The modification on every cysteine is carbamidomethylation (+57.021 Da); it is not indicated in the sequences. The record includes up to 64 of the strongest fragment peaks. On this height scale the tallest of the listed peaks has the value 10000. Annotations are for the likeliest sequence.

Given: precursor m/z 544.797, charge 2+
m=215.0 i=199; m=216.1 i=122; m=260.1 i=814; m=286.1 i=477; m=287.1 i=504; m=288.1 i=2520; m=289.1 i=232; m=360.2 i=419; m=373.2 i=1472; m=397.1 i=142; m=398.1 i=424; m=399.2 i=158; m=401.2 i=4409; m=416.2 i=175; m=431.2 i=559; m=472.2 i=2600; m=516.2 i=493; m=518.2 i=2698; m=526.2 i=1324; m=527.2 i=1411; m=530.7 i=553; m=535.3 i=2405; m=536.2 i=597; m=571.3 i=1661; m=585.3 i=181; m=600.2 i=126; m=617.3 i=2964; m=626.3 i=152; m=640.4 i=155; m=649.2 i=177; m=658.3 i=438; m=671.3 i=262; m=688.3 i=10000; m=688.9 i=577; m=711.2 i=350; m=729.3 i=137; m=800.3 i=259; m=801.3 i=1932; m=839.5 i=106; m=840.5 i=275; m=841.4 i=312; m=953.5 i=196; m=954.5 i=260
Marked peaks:
y2 +NR 289.1
y3 +A 360.2
y4 +A 431.2
y5 +S 518.2
y6 +V 617.3
y7 +A 688.3
y8 +I 801.3
b2 +(+26)-NF 288.1
b3 +I 401.2
b4 +A 472.2
b5 +V 571.3
b6 +S 658.3
b7 +A 729.3
b8 +A 800.3
y7-NH3 671.3
a2 260.1
a3 373.2
ID: (+26)-NFIAVSAANR, 90%
Monoisotopic mass: 1087.5774 Da
Bonds covered: 7 of 9
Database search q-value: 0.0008

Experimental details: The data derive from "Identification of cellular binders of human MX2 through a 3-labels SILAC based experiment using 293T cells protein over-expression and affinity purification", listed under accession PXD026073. The sample originates from Homo sapiens. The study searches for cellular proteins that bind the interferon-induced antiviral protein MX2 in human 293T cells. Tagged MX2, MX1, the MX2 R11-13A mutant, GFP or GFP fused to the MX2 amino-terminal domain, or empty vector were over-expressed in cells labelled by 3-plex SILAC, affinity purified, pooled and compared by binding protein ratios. The peptides come from proteins digested with trypsin. The instrument used was LTQ Orbitrap Velos. The fragment scans are low resolution (about ±0.5 m/z).